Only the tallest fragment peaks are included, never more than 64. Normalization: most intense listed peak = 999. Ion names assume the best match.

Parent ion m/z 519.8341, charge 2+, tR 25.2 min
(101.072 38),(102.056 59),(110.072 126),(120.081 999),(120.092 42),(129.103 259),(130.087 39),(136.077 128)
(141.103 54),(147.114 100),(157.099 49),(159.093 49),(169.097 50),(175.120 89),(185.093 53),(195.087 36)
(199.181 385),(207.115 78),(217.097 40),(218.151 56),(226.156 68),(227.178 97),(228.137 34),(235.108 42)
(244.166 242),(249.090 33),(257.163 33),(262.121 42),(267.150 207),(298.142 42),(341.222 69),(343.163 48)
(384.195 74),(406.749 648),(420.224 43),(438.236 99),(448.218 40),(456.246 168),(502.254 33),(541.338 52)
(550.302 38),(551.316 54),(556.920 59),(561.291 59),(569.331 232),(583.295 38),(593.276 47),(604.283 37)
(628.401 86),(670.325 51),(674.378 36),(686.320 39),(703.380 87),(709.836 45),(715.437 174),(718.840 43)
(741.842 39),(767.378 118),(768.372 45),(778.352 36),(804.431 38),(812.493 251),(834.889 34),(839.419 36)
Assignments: 147.11 [y1 +K], 244.17 [y2 +P], 628.40 [y6], 715.44 [y7 +S], 812.49 [y8 +P], 406.75 [y8^2+], 227.18 [b2 +IL], 569.33 [b6], 129.10 [y1-H2O], 130.09 [y1-NH3], 226.16 [y2-H2O], 551.32 [b6-H2O], 199.18 [a2], 541.34 [a6], 343.16 [int. PSAS], 456.25 [int. PSASL]
Sequences that fit:
1. ILPSASLIPK (prob. 99%)
Formula: C49H87N11O13
Theoretical neutral mass: 1037.6485 Da
Error: +5.0 ppm
Organism: Acididesulfobacillus acetoxydans

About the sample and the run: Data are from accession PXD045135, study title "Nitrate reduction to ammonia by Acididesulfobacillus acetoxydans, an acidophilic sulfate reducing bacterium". Taxon: Acididesulfobacillus acetoxydans. Recorded for this sample: strain: DSM 29876; material: cells; medium: anoxic basal medium with glycerol and yeast extract; time: mid-exponential phase; treatment: nitrate as electron acceptor (20 mM nitrate). Digestion protease: trypsin. Measured on Orbitrap Exploris 480 (HCD).